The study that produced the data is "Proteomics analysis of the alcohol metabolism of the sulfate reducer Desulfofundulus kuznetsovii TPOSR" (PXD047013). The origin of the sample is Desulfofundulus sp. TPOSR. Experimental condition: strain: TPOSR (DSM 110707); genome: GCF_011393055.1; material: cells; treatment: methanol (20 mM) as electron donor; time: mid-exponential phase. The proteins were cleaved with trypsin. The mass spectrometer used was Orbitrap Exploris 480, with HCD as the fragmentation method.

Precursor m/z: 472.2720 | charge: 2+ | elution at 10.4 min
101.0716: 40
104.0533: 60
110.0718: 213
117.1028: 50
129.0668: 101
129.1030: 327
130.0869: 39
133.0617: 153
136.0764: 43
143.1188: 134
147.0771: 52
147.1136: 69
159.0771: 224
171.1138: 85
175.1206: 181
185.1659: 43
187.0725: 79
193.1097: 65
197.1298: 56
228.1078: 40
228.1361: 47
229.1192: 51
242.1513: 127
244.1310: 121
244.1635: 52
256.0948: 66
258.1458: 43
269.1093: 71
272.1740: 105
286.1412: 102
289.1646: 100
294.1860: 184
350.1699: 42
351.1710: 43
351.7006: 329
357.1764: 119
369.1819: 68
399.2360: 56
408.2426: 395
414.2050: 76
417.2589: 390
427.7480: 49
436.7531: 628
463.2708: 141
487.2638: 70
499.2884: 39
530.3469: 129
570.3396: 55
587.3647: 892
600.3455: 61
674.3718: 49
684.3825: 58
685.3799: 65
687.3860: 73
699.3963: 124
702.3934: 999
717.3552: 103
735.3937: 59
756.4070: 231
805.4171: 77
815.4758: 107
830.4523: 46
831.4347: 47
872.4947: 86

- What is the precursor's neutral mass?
  It comes to 942.529 Da, via (m/z − 1.00728) × 2.

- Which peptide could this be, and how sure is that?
  1. AGLDGIKNR 99%

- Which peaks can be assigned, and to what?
  a2+ (101.07), b2+ (129.07), int(GL-CO) (143.12), int(GL) (171.11), y1+ (175.12), int(LD) (229.12), b3+ (242.15), int(GLD) (286.14), y2+ (289.16), y5++ (294.19), y6++ (351.70), b4+ (357.18), y7-H2O++ (399.24), y7++ (408.24), b5+ (414.21), y3+ (417.26), y8-H2O++ (427.75), y8++ (436.75), p-H2O++ (463.27), y4+ (530.35), y5-NH3+ (570.34), y5+ (587.36), y6-H2O+ (684.38), y6+ (702.39), y7+ (815.48), y8+ (872.49)

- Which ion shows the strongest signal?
  That peak, m/z 702.3934, is y6+: the last 6 residues (DGIKNR), charge 1+.

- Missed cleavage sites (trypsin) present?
  n = 1; after K7.

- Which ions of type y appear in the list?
  y1, y2, y3, y4, y5, y6, y7 and y8.